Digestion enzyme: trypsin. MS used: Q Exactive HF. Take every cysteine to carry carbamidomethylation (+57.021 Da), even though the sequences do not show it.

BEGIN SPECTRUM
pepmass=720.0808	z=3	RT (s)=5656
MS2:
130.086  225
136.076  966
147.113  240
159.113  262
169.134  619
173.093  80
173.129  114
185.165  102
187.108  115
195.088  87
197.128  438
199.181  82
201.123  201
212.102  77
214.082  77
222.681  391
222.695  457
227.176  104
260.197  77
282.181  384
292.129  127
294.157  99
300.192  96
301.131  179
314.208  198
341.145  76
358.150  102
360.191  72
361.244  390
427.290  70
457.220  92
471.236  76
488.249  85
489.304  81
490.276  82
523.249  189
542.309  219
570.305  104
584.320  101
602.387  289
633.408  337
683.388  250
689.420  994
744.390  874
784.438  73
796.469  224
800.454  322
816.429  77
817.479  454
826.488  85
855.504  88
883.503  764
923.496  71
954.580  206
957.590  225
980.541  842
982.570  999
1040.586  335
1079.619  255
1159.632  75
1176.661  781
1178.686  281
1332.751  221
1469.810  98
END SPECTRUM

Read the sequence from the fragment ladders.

Charge 3+ and m/z 720.0808 put the neutral mass of the precursor at 2157.221 Da.

The y ladder begins at 19.018 (water plus a proton) and is read from the C-terminus:
y1 147.113: +128.095 = K
y2 260.197: +113.084 = L/I
y3 361.244: +101.047 = T
y4 489.304: +128.060 = Q
y5 602.387: +113.083 = L/I
y7 817.479: +215.092 = a gap that may be N + T, or Q + S (this step gives no order)
y8 980.541: +163.062 = Y
y10 1176.661: +196.120 = a gap that may be P + V (this step gives no order)
y ion 1332.751: +156.090 = a gap that may be R, or G + V (this step gives no order)
Subtract the last y ion from the whole peptide (MH+): 825.48 = an unread stretch

From a start of one proton (1.007), the b ions read from the N-terminal end:
b2 187.108: +186.101 = a gap that may be S + V (this step gives no order)
b3 300.192: +113.084 = L/I
b ion 689.420: +389.228 = an unread stretch
b ion 826.488: +137.068 = H
b ion 883.503: +57.015 = G
b ion 982.570: +99.067 = V
b ion 1079.619: +97.049 = P
b ion 1178.686: +99.067 = V
b ion 1469.810: +291.124 = a gap that may be Q + Y (this step gives no order)

Across the two ladders, b 1469.810 to the complement of y 817.479: 128.05 = Q
Across the two ladders, b 1469.810 to the complement of y 602.387: 87.04 = S

Combined: <gap 186.101>L<gap 389.228>HGVPVYQSLQTLK. These steps give only the mass of each gap. L = Leu or Ile.

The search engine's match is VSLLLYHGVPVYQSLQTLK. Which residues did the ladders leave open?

186.101: VS, 186.100 by calculation
389.228: LLY, 389.231 by calculation
The whole peptide comes to 2157.220 Da, against 2157.221 measured.

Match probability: 0.99
Fragment assignments: 130.086 -> y1-NH3 | 136.076 -> immonium Y | 147.113 -> y1 | 159.113 -> a2 | 169.134 -> internal-VP-CO | 173.129 -> internal-SL-CO | 187.108 -> b2 | 195.088 -> internal-HG | 197.128 -> internal-VP | 199.181 -> internal-LL-CO | 201.123 -> internal-SL | 227.176 -> internal-LL | 260.197 -> y2 | 282.181 -> b3-H2O | 292.129 -> internal-YQ | 294.157 -> internal-HGV | 300.192 -> b3 | 301.131 -> internal-YH | 314.208 -> internal-SLL | 358.150 -> internal-YHG | 360.191 -> internal-PVY | 361.244 -> y3 | 427.290 -> internal-SLLL | 457.220 -> internal-YHGV | 471.236 -> internal-LYHG | 488.249 -> internal-PVYQ | 489.304 -> y4 | 602.387 -> y5 | 689.420 -> b6 | 800.454 -> y7-NH3 | 817.479 -> y7 | 826.488 -> b7 | 855.504 -> a8 | 883.503 -> b8 | 954.580 -> a9 | 980.541 -> y8 | 982.570 -> b9 | 1079.619 -> b10 | 1159.632 -> y10-NH3 | 1176.661 -> y10 | 1178.686 -> b11 | 1332.751 -> y12 | 1469.810 -> b13